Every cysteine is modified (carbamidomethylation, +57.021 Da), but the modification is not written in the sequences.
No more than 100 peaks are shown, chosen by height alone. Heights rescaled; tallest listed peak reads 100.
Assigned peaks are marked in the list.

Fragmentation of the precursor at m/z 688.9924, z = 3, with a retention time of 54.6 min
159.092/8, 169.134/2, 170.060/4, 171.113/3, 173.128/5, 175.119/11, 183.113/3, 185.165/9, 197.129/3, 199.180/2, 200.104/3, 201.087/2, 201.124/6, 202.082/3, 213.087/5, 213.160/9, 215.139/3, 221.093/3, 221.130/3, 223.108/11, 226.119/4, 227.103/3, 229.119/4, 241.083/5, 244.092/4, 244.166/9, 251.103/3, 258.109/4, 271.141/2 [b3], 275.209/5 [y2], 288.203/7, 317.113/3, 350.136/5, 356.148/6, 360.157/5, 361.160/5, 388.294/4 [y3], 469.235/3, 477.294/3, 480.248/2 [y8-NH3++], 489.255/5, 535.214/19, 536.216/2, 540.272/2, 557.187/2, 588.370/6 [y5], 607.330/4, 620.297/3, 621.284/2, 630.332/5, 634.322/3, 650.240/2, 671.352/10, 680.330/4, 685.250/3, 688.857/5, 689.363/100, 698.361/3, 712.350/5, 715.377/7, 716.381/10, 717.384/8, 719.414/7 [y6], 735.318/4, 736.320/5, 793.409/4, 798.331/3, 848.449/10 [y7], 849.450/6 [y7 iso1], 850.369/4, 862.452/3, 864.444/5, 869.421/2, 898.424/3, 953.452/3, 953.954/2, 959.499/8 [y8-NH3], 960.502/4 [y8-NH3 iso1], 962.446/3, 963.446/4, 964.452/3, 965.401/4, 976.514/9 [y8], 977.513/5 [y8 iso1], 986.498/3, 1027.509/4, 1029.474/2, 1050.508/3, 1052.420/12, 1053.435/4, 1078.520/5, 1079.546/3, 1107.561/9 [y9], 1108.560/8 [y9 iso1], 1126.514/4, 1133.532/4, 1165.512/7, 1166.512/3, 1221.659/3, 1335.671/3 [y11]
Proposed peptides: {"AAQEENSDLMQEMAELKK": "confident"}
Elemental formula: C84H141N23O33S2 | Theoretical neutral mass: 2063.9504 Da | Precursor error: +2.4 ppm | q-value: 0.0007 | Species: Zalophus californianus | Observed mass: 2063.955 Da

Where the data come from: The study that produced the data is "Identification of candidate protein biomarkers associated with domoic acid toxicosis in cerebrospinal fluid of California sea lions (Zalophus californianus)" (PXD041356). Organism: Zalophus californianus. Experimental condition: material: cerebrospinal fluid; setting: stranded animals in rehabilitation, collected post-mortem. The peptides come from proteins digested with trypsin. Run on Orbitrap Fusion Lumos.